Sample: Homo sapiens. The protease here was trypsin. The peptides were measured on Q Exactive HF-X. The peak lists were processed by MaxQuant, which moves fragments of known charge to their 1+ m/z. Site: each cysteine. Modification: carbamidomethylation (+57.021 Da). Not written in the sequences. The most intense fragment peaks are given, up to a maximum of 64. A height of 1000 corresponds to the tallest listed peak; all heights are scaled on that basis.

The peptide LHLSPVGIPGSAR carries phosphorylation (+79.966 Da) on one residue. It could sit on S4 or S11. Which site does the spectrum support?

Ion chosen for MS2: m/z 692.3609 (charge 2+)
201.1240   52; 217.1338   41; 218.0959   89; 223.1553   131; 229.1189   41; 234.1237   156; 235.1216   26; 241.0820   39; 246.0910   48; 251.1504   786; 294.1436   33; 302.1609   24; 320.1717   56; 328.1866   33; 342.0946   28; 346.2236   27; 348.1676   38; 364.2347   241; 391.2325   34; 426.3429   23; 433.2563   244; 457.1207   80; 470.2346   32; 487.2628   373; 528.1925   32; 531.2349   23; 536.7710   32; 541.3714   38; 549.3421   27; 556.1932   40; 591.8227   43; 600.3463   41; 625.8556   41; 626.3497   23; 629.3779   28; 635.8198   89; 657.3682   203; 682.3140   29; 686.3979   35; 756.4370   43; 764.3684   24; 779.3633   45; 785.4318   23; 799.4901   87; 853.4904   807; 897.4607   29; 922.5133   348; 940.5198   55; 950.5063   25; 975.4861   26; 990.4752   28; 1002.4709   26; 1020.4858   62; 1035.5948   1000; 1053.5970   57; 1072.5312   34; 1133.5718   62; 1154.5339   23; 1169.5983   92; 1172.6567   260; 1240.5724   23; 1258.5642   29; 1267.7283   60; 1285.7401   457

It is on S4, making the peptide LHLS[+79.9663]PVGIPGSAR. When tested against y5 at 487.2628, y7 at 657.3682 and y9 at 853.4904, the placement at S4 holds and the placement at S11 does not.

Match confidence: 0.99
Identified fragments:
m/z 487.2628: y5
m/z 600.3463: y6
m/z 657.3682: y7
m/z 756.4370: y8
m/z 853.4904: y9
m/z 1020.4858: y10
m/z 1133.5718: y11
m/z 635.8198: y12++
m/z 251.1504: b2
m/z 364.2347: b3
m/z 531.2349: b4
m/z 897.4607: b8
m/z 470.2346: y5-NH3
m/z 922.5133: y10-H3PO4
m/z 1002.4709: y10-H2O
m/z 1035.5948: y11-H3PO4
m/z 1172.6567: y12-H3PO4
m/z 346.2236: b3-H2O
m/z 433.2563: b4-H3PO4
m/z 629.3779: b6-H3PO4
m/z 686.3979: b7-H3PO4
m/z 799.4901: b8-H3PO4
m/z 223.1553: a2